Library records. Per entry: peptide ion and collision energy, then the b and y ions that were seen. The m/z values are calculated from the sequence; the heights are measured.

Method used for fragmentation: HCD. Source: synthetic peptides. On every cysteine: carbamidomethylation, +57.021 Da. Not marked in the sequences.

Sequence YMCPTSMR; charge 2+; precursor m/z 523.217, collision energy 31
175.119 12 y1
295.111 14 b2
296.150 6 y5 2+
376.165 17 y6 2+
393.191 5 y3
455.142 6 b3
494.239 6 y4
591.292 100 y5
751.323 81 y6
882.363 13 y7

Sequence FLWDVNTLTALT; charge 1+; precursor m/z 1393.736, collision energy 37
261.160 100 b2
447.239 22 b3
562.266 98 b4
661.334 21 b5
775.377 4 b6
876.425 6 b7
989.509 2 b8

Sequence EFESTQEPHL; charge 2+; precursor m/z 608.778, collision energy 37
132.102 5 y1
269.161 38 y2
277.118 13 b2
366.214 100 y3
495.256 8 y4
623.315 5 y5
724.362 11 y6
811.394 25 y7
940.437 11 y8

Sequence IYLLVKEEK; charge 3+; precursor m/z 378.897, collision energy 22
147.113 2 y1
276.155 6 y2
277.155 19 b2
316.684 1 y5 2+
373.226 10 y6 2+
390.239 5 b3
405.198 2 y3
429.768 44 y7 2+
430.268 22 b7 2+
511.300 100 y8 2+
533.293 7 y4
632.361 14 y5
745.445 20 y6
858.529 2 y7

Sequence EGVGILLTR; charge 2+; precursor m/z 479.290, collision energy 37
175.119 26 y1
187.071 24 b2
276.167 18 y2
286.140 2 b3
343.161 2 b4
389.251 34 y3
502.335 100 y4
615.419 19 y5
672.440 96 y6
771.509 8 y7
828.530 8 y8

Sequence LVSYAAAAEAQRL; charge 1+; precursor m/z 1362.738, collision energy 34
213.160 3 b2
288.203 3 y2
300.192 2 b3
416.262 3 y3
463.255 2 b4
487.299 22 y4
534.292 3 b5
605.329 5 b6
616.341 2 y5
676.366 6 b7
687.378 3 y6
747.404 4 b8
758.416 2 y7
829.453 3 y8
876.446 4 b9
900.490 2 y9
947.483 1 b10
1063.553 2 y10
1150.585 1 y11
1231.643 9 b12
1249.654 100 y12

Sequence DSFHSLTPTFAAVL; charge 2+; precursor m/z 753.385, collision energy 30
132.102 16 y1
231.170 51 y2
302.207 3 y3
487.194 10 b4
493.733 20 b9 2+
567.267 60 b10 2+
574.226 12 b5
602.785 100 b11 2+
638.304 25 b12 2+
687.310 12 b6
718.413 4 y7
788.357 68 b7
986.458 38 b9
1133.526 20 b10
1204.563 25 b11
1275.600 53 b12

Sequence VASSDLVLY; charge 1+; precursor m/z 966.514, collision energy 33
171.113 10 b2
258.145 8 b3
295.165 8 y2
345.177 3 b4
460.204 42 b5
573.288 100 b6
672.356 23 b7
785.440 4 b8

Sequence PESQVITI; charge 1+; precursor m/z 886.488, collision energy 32
227.103 38 b2
233.150 4 y2
314.135 33 b3
442.193 91 b4
541.262 100 b5
654.346 22 b6
755.393 5 b7

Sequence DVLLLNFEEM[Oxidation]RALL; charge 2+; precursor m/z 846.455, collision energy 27
132.102 2 y1
215.103 33 b2
245.186 9 y2
328.187 100 b3
441.271 72 b4
472.324 6 y4
554.355 20 b5
619.360 7 y5
626.324 2 y10 2+
668.398 4 b6
682.866 3 y11 2+
688.848 24 b11 2+
724.366 14 b12 2+
739.408 4 y12 2+
748.402 10 y6
780.908 2 b13 2+
815.466 8 b7
877.445 20 y7
944.509 2 b8
1024.513 21 y8
1073.551 1 b9
1138.556 49 y9
1251.640 31 y10
1364.724 7 y11
1376.688 1 b11
1447.725 3 b12